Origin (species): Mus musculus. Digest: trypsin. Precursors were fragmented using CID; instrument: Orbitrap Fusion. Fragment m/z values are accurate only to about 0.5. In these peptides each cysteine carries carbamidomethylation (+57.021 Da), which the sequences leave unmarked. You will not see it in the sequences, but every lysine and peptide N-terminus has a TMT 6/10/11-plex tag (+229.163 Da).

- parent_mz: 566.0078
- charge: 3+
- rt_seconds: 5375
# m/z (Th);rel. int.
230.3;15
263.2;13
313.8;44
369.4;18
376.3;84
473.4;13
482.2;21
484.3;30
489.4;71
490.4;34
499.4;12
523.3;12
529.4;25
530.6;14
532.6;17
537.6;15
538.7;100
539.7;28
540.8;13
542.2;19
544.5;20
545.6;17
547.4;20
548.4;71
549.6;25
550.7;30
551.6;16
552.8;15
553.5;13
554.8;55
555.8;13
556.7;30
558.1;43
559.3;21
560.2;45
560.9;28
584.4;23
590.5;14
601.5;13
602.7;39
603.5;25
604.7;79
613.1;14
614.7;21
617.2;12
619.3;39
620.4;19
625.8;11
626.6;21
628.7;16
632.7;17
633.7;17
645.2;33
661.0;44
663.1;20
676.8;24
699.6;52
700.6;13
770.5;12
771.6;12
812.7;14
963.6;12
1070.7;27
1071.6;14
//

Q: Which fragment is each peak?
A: y1 +K (376.3) | y2 +L (489.4) | y3 +H (626.6) | y3 2+ (313.8) | y6 2+ +LEE (499.4) | y8 2+ +AV (584.4) | b3 +ALD (529.4) | b5 +AV (699.6) | b6 +L (812.7) | b8 +EE (1070.7) | b9 2+ +H (604.7) | b10 2+ +L (661.0) | precursor-H2O 3+ (560.2) | b5 iso1 (700.6) | b8 iso1 (1071.6)

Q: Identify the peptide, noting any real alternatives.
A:
1. ALDAVLEEHLK	almost certain